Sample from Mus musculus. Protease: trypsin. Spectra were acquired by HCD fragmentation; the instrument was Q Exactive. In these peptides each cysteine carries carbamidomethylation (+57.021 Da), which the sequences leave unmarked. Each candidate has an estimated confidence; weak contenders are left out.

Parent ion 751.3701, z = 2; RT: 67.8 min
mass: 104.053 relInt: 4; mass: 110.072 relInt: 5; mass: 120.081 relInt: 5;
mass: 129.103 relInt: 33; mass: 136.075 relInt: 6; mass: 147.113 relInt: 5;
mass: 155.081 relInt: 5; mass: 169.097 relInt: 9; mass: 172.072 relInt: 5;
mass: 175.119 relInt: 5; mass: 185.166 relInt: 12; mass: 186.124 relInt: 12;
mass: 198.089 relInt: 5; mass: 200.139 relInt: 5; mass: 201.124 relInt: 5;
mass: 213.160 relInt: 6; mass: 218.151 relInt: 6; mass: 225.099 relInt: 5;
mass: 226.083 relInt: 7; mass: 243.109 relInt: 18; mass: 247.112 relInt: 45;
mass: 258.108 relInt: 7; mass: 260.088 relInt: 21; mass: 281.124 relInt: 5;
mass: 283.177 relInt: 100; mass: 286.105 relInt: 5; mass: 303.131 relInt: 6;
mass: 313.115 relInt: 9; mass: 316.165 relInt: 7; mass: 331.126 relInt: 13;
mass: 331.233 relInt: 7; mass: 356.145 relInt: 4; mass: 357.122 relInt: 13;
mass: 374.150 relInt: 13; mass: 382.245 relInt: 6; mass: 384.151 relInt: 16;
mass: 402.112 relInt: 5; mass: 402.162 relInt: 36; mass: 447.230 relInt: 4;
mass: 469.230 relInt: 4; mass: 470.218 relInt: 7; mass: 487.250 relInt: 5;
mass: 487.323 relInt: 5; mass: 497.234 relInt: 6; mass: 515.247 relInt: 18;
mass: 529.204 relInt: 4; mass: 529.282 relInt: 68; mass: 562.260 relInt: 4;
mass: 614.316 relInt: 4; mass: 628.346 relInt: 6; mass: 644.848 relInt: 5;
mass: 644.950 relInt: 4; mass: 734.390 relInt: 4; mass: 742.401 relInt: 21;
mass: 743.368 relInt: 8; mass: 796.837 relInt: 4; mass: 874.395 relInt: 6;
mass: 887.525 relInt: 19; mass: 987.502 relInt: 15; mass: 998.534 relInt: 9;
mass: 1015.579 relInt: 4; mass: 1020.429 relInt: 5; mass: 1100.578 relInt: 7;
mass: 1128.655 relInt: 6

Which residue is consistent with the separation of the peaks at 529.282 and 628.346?
Peak-to-peak difference 99.064; matches valine (V), residue mass 99.068.

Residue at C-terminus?
Methionine (M)

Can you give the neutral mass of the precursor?
Multiplying (m/z − 1.00728) by 2 gives a neutral mass of 1500.726 Da.

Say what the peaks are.
247.11 -> y2 +PM; 529.28 -> y5 +PGK; 628.35 -> y6 +V; 987.50 -> y9 +VEM; 1100.58 -> y10 +I; 260.09 -> b3 +SGD; 331.13 -> b4 +A; 402.16 -> b5 +A; 515.25 -> b6 +I; 614.32 -> b7 +V; 874.40 -> b9 +EM; 313.12 -> b4-18; 384.15 -> b5-18; 497.23 -> b6-18; 303.13 -> a4; 487.25 -> a6; 258.11 -> int DAA; 283.18 -> int PGK; 382.25 -> int VPGK; 104.05 -> M immonium

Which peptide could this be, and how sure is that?
SGDAAIVEMVPGKPM
Conf.: 99%

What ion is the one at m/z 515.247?
The ion b6 accounts for m/z 515.247: the first 6 residues (SGDAAI), charge 1+.

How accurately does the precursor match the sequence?
The calculated m/z comes out at 751.3731, for an error of -4.0 ppm.

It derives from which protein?
Elongation factor 1-alpha 2 (Eef1a2, P62631), residues 396 to 410.